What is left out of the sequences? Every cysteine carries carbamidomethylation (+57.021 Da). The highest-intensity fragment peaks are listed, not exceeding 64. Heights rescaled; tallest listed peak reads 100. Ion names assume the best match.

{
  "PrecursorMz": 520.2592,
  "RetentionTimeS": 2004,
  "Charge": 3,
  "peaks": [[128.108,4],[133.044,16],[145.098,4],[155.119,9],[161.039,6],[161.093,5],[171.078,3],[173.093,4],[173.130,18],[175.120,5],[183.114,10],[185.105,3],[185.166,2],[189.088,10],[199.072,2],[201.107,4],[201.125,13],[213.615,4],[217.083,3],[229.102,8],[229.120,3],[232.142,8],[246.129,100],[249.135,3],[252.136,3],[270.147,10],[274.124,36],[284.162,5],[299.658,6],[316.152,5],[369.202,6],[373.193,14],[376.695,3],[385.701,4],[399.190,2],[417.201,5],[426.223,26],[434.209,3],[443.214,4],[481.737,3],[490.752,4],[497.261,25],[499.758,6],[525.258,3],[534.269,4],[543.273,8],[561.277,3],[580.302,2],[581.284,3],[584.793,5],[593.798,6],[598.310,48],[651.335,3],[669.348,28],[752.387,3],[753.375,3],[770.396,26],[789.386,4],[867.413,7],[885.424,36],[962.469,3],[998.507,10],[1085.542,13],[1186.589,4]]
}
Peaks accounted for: 175.12: y1 +R, 232.14: y2 +G, 369.20: y3 +H, 185.11: y3(2+), 426.22: y4 +G, 213.62: y4(2+), 497.26: y5 +A, 249.14: y5(2+), 598.31: y6 +T, 299.66: y6(2+), 669.35: y7 +A, 770.40: y8 +T, 385.70: y8(2+), 885.42: y9 +D, 443.21: y9(2+), 998.51: y10 +L, 499.76: y10(2+), 1085.54: y11 +S, 543.27: y11(2+), 1186.59: y12 +T, 593.80: y12(2+), 274.12: b2 +CL, 373.19: b3 +V, 561.28: b5 +TS, 789.39: b7 +LD, 580.30: y6-18, 581.28: y6-17, 651.34: y7-18, 752.39: y8-18, 753.38: y8-17, 376.70: y8-18(2+), 867.41: y9-18, 434.21: y9-18(2+), 490.75: y10-18(2+), 534.27: y11-18(2+), 584.79: y12-18(2+), 133.04: a1, 246.13: a2, 145.10: internal-TA-28, 161.09: internal-TS-28, 171.08: internal-TS-18, 173.09: internal-TA, 173.13: internal-VT-28, 183.11: internal-VT-18, 189.09: internal-TS, 199.07: internal-DT-18, 201.13: internal-VT, 217.08: internal-DT, 229.12: internal-LD, 316.15: internal-SLD, 417.20: internal-TSLD
Putative peptide: CLVTSLDTATAGHGR - confident
Modifications: only the fixed ones | Chemical formula: C63H107N21O23S | Calculated mass: 1557.7569 Da | Error: -0.7 ppm | Explained intensity: 90% | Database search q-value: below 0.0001 | Species: Trichoplusia ni | Stretches of unproven order: C1-L2

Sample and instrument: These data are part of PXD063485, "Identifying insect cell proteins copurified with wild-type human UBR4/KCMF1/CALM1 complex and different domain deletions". This sample is of Trichoplusia ni origin. Conditions of this sample: strain: High Five cells; material: purified recombinant human UBR4/KCMF1/CALM1 complex with copurified insect proteins; extract: HisTrap affinity and size-exclusion purification. Enzyme used for proteolysis: trypsin. Instrument: Orbitrap Exploris 480 (fragmentation by HCD).